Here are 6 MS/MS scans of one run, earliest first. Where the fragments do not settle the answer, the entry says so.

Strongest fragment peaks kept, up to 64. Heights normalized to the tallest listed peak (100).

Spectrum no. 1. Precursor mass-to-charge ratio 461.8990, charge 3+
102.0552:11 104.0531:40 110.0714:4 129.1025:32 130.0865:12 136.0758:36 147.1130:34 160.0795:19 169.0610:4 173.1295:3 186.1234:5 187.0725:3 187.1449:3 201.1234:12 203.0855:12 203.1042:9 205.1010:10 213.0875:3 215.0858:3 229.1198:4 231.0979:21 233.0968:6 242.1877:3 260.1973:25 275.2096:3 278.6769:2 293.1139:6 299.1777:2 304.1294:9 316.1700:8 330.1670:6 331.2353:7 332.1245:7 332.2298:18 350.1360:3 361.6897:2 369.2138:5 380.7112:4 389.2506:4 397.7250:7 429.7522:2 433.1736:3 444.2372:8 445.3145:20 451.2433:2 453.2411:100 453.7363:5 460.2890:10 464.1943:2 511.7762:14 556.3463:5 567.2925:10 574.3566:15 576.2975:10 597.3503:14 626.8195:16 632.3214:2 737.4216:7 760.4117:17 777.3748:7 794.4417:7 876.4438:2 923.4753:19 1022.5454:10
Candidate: MTEVYYHANKK
Conf.: almost certain
Other candidates: none
Theoretical neutral mass: 1382.6653 Da; Explained intensity: 47%
Labelled peaks: immonium E 102.0552, immonium M 104.0531, immonium H 110.0714, y1-H2O 129.1025, y1-NH3 130.0865, immonium Y 136.0758, y1 147.1130, a2 205.1010, b2-H2O 215.0858, b2 233.0968, y2 275.2096, y5++ 299.1777, int(TEV) 330.1670, y6++ 380.7112, y3 389.2506, int(HANK) 451.2433, y4 460.2890, int(YYH) 464.1943, y8++ 511.7762, y9-H2O++ 567.2925, y9++ 576.2975, y5 597.3503, y10++ 626.8195, y6 760.4117, y7 923.4753, y8 1022.5454
Probable co-eluting peptide: EGYELGKK, charge 2, m/z 462.25; its peaks: b2 187.0725, y3 332.2298, b3 350.1360, y4 445.3145, y5 574.3566, y6 737.4216, b7 777.3748, y7 794.4417

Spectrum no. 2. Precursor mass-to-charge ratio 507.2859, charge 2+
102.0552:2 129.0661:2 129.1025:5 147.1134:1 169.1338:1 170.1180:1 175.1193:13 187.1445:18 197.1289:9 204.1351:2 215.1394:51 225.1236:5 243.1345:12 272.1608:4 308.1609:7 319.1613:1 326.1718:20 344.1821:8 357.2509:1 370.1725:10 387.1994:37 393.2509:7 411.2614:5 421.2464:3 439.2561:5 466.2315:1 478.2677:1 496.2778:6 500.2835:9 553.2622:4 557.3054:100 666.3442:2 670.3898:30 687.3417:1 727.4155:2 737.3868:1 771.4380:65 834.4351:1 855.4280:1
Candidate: EITIGIPDR
Conf.: about even
Other candidates: ELTIGIPDR - about even
Leucine and isoleucine cannot be told apart here.
Labelled peaks (best match): a1 102.0552, y1 175.1193, a2 215.1394, b2-H2O 225.1236, b2 243.1345, int(TIG) 272.1608, b3-H2O 326.1718, b3 344.1821, y3-NH3 370.1725, y3 387.1994, b4-H2O 439.2561, b5-H2O 496.2778, y4 500.2835, y5 557.3054, y6 670.3898, y7 771.4380

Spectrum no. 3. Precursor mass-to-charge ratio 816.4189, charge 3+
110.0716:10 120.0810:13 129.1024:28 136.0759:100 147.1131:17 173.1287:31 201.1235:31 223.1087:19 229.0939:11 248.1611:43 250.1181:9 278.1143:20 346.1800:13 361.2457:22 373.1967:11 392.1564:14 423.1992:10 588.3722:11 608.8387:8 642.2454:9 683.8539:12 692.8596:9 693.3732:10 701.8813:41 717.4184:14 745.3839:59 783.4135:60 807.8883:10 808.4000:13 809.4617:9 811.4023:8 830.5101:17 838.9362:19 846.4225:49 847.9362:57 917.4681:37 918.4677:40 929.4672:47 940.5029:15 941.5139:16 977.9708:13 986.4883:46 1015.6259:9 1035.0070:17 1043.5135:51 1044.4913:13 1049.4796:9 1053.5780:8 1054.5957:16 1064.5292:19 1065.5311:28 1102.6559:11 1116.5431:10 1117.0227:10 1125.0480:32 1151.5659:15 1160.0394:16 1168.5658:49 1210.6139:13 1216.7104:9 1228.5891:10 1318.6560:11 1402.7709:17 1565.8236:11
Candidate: LRPQVNTMIDQSFATPETATAR
Conf.: highly likely
Other candidates: none
Theoretical neutral mass: 2446.2275 Da; Explained intensity: 21%
Labelled peaks: immonium F 120.0810, y7++ 373.1967, y7 745.3839, b7 809.4617, y8 846.4225, y9 917.4681, y9 iso1 918.4677, b8 940.5029, b8 iso1 941.5139, b9 1053.5780, y10 1064.5292, y11 1151.5659

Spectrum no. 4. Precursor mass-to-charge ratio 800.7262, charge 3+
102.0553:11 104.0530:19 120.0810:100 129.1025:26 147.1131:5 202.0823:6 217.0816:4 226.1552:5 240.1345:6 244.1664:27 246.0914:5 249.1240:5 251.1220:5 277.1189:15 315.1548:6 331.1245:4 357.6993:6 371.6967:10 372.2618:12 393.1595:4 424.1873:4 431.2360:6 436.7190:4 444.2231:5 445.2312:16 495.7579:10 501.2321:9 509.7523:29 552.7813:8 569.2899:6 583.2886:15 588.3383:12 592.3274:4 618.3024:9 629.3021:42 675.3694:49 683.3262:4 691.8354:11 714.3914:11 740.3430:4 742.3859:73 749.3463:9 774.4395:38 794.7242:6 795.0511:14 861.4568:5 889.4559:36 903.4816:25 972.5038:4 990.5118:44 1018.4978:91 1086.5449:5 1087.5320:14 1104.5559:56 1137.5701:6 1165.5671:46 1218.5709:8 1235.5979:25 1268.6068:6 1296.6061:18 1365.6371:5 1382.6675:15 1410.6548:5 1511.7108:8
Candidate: SREAGQLFEFMNSEVSSEKPK
Conf.: almost certain
Other candidates: none
Theoretical neutral mass: 2399.1427 Da; Explained intensity: 97%
Labelled peaks: immonium E 102.0553, immonium M 104.0530, immonium F 120.0810, y1-H2O 129.1025, y1 147.1131, int(NS) 202.0823, int(SE) 217.0816, y2-H2O 226.1552, y2 244.1664, int(MN) 246.0914, int(FE-CO) 249.1240, b5++ 251.1220, int(FE) 277.1189, b6++ 315.1548, int(NSE) 331.1245, b7++ 371.6967, y3 372.2618, int(FMN) 393.1595, int(FEF) 424.1873, b8-NH3++ 436.7190, b4 444.2231, b8++ 445.2312, y9++ 495.7579, b9++ 509.7523, y10++ 552.7813, b10++ 583.2886, y5 588.3383, y11++ 618.3024, b6 629.3021, y6 675.3694, y12-NH3++ 683.3262, y12++ 691.8354, a7 714.3914, b13-H2O++ 740.3430, b7 742.3859, b13++ 749.3463, y7 774.4395, precursor-H2O+++ 794.7242, precursor-NH3+++ 795.0511, a8 861.4568, b8 889.4559, y8 903.4816, y9-H2O 972.5038, y9 990.5118, b9 1018.4978, y10-H2O 1086.5449, y10-NH3 1087.5320, y10 1104.5559, a10 1137.5701, b10 1165.5671, y11-NH3 1218.5709, y11 1235.5979, a11 1268.6068, b11 1296.6061, y12-NH3 1365.6371, y12 1382.6675, b12 1410.6548, y13 1511.7108

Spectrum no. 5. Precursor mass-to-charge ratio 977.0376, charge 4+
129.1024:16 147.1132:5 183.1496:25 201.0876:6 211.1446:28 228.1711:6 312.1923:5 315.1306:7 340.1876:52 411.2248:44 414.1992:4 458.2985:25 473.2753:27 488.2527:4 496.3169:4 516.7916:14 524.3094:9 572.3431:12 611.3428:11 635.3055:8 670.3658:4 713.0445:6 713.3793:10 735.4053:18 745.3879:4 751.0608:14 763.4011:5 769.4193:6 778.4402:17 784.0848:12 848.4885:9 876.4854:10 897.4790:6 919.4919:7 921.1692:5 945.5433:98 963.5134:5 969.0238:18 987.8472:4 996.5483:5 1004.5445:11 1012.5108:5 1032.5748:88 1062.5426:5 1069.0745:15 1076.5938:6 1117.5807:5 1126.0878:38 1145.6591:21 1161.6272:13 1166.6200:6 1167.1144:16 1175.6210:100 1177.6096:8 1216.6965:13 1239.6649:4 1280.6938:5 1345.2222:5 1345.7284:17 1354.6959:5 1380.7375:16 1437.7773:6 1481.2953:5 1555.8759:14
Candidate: VKYEDKISLYDAKGNLVAENVPLEAISPLYNPTIK
Conf.: almost certain
Other candidates: none
Theoretical neutral mass: 3904.0874 Da; Explained intensity: 90%
Labelled peaks: y1-H2O 129.1024, y1 147.1132, int(AE) 201.0876, b2-NH3 211.1446, b2 228.1711, int(PTI) 312.1923, int(AEN) 315.1306, int(PLE) 340.1876, int(PLEA) 411.2248, int(VAEN) 414.1992, y4 458.2985, y8++ 473.2753, int(PLYN) 488.2527, y9++ 516.7916, int(PLEAI) 524.3094, y5 572.3431, int(PLEAIS) 611.3428, b5 635.3055, b19+++ 713.0445, b19+++ iso1 713.3793, y6 735.4053, b6-H2O 745.3879, b20+++ 751.0608, b6 763.4011, y14++ 778.4402, b21+++ 784.0848, y7 848.4885, b7 876.4854, b16++ 919.4919, y8 945.5433, b8 963.5134, b17++ 969.0238, b18++ 1004.5445, y9 1032.5748, b19++ 1069.0745, b9 1076.5938, b20-NH3++ 1117.5807, b20++ 1126.0878, y10 1145.6591, b21-H2O++ 1166.6200, b21-NH3++ 1167.1144, b21++ 1175.6210, y11 1216.6965, b10 1239.6649, b23++ 1280.6938, b24++ 1345.2222, y12 1345.7284, b11 1354.6959, b25++ 1380.7375, y14 1555.8759

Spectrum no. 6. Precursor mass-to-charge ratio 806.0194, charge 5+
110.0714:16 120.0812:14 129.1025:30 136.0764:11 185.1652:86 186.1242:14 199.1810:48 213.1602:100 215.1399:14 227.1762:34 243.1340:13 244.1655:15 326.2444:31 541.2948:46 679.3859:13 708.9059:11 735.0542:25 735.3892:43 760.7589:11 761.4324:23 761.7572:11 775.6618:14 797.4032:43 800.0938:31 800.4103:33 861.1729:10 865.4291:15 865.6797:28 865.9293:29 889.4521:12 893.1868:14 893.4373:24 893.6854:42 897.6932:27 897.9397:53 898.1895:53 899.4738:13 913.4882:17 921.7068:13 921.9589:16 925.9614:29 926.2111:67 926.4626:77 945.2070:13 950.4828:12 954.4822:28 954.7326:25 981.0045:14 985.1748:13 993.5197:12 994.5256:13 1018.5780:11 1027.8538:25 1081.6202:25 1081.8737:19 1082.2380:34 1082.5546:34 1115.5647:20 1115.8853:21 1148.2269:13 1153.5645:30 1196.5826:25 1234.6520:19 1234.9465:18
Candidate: VLILENTYQTTERDEFIYHELISHPALFTHGNPK
Conf.: highly likely
Other candidates: none
Theoretical neutral mass: 4025.0323 Da; Explained intensity: 31%
Labelled peaks: immonium H 110.0714, immonium F 120.0812, y1-H2O 129.1025, immonium Y 136.0764, a2 185.1652, b2 213.1602, y2 244.1655, b3 326.2444, y10++ 541.2948, y7 800.4103, y16++ 899.4738, y8 913.4882, y17++ 981.0045, y27+++ 1081.8737, y28+++ 1115.5647, y29+++ 1153.5645, y30+++ 1196.5826

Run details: The study covers Nitratidesulfovibrio vulgaris str. Hildenborough and Methanococcus maripaludis S2. Experimental condition: treatment: monoculture; material: whole cells; medium: CCMA medium, anaerobic, 37 °C; time: stationary phase. Enzyme: trypsin. Recorded with HCD fragmentation (instrument: Orbitrap Exploris 480).